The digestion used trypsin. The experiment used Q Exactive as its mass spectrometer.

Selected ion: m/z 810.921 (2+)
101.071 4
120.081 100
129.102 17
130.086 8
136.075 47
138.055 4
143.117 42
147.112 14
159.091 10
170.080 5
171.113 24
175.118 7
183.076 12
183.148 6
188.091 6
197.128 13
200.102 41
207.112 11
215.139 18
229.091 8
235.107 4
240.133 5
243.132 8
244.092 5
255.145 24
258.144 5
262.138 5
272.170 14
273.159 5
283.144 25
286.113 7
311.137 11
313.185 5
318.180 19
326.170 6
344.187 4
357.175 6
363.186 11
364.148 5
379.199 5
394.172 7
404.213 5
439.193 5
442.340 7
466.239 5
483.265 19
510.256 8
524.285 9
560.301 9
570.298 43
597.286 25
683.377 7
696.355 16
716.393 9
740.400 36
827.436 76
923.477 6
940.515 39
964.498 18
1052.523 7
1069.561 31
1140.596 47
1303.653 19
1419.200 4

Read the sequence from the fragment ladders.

A precursor at m/z 810.921 with charge 2+ means a neutral mass of 1619.827 Da.

The y ladder begins at 19.018 (water plus a proton) and is read from the C-terminus:
y1 175.118: +156.100 = R
y2 272.170: +97.052 = P
y4 483.265: +211.095 = perhaps N + P (order unknown)
y5 570.298: +87.033 = S
y6 683.377: +113.079 = L/I
y7 740.400: +57.023 = G
y8 827.436: +87.036 = S
y9 940.515: +113.079 = L/I
y10 1069.561: +129.046 = E
y11 1140.596: +71.035 = A
y12 1303.653: +163.057 = Y
From the last y ion up to MH+: 317.18 = an unread stretch

In the b series, reading runs from the N-terminus and begins at a proton (1.007):
b2 171.113: +170.106 = perhaps A + V, or G + L/I (order unknown)
b3 318.180: +147.067 = F

Partial sequence: {170.106}FYAELSGLS{211.095}PR. L = Leu or Ile.

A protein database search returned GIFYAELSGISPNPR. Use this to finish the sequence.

Gap 170.106 -> GI (170.106)
Gap 211.095 -> PN (211.096)
Its calculated mass is 1619.831 Da, and the precursor gives 1619.827.

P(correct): 0.99
Annotated peaks:
120.081: immonium F
136.075: immonium Y
143.117: a2
171.113: b2
175.118: y1
207.112: internal YA-CO
215.139: internal EL-CO
235.107: internal YA
240.133: internal LSG-H2O
243.132: internal EL
255.145: y2-NH3
258.144: internal LSG
272.170: y2
283.144: internal FY-CO
311.137: internal FY
318.180: b3
364.148: internal YAE
466.239: y4-NH3
483.265: y4
570.298: y5
683.377: y6
740.400: y7
827.436: y8
940.515: y9
1052.523: y10-NH3
1069.561: y10
1140.596: y11
1303.653: y12
Likely also present: AQLETIFTGVGVDAAK (2+, m/z 810.43): y1 147.112, b2 200.102, b3 313.185, y4 404.213, y6 560.301, y8 716.393